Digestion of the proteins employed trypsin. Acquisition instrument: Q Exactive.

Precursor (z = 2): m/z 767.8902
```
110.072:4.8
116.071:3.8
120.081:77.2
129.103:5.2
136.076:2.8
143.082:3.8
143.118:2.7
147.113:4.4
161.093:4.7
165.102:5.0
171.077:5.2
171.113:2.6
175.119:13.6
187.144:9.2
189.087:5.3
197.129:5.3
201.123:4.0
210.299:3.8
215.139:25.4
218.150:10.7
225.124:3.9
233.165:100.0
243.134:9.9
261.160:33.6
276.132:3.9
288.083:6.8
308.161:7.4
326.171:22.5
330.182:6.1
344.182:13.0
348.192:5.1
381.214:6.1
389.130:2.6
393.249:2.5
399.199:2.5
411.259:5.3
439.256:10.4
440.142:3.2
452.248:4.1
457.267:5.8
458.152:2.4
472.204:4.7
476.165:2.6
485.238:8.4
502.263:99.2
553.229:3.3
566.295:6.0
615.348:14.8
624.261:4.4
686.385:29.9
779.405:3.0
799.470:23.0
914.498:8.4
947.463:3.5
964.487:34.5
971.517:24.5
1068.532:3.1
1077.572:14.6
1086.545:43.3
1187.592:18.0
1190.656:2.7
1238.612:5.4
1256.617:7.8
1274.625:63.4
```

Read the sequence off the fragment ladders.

Converting the precursor at m/z 767.8902 (2+) to neutral mass gives 1533.766 Da.

We read the y series from the C-terminus, starting from water plus a proton (19.018):
y1 175.119: +156.101 = R
y 502.263: +327.144 = a gap, left open
y 615.348: +113.085 = L/I
y 686.385: +71.037 = A
y 799.470: +113.085 = L/I
y 914.498: +115.028 = D
y 971.517: +57.019 = G
y 1086.545: +115.028 = possibly D
y 1187.592: +101.047 = T
y 1274.625: +87.033 = S
Between the last y ion and the whole peptide (MH+): 260.15 = a gap that fits F + L/I (order open)

b-ion ladder, read starting at the N-terminus, from a single proton (1.007):
b2 261.160: +260.153 = a gap that fits F + L/I (order open)
b3 348.192: +87.032 = S

That gives [260.153 Da]ST[115.028 Da]GDLAL[327.144 Da]R; these steps do not settle the rest. I and L are not distinguished.

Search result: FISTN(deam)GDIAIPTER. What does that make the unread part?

FI accounts for the 260.153 gap (calc. 260.152).
N(deam) accounts for the 115.028 gap (calc. 115.027).
PTE accounts for the 327.144 gap (calc. 327.143).
Total: 1533.767 Da calculated, 1533.766 Da from the precursor.

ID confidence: confident
Fragment assignments: 175.119 (y1), 502.263 (y4), 615.348 (y5), 686.385 (y6), 799.470 (y7), 914.498 (y8), 971.517 (y9), 1086.545 (y10), 1187.592 (y11), 1274.625 (y12), 261.160 (b2), 348.192 (b3), 485.238 (y4-17), 1068.532 (y10-18), 1256.617 (y12-18), 330.182 (b3-18), 233.165 (a2), 161.093 (internal ST-28), 171.077 (internal ST-18), 189.087 (internal ST), 201.123 (internal IS), 288.083 (internal N(deam)GD), 389.130 (internal TN(deam)GD), 120.081 (immonium F)